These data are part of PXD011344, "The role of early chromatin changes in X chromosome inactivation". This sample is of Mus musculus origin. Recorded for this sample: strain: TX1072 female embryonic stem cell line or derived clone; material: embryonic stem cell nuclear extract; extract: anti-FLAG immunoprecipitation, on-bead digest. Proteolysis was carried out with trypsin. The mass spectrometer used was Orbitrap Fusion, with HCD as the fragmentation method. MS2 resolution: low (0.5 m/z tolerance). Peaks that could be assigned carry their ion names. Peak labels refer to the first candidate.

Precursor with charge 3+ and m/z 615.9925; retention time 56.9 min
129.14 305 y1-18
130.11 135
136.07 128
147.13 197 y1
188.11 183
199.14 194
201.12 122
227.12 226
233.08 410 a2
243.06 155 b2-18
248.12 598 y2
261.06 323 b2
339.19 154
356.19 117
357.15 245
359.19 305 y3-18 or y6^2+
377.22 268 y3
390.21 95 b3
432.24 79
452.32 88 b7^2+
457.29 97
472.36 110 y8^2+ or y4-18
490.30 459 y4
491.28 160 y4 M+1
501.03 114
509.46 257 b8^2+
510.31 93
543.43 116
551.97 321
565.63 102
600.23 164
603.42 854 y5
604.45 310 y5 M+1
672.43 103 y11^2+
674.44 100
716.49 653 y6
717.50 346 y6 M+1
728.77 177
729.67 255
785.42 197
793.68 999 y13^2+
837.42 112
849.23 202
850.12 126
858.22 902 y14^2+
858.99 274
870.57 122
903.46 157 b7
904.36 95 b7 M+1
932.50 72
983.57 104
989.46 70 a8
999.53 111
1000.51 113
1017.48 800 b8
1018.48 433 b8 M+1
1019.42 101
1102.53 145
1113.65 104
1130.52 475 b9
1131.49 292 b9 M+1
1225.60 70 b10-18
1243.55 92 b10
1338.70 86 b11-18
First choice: MEELREDNIILIETK, 0.99
PTMs: none
Elemental formula: C79H136N20O28S
Theoretical neutral mass: 1844.9554 Da
Mass error: +0.2 ppm
Matched intensity: 68%
Protein match: Protein Daple (Ccdc88c, Q6VGS5)
Residues: 349-363
Species: Mus musculus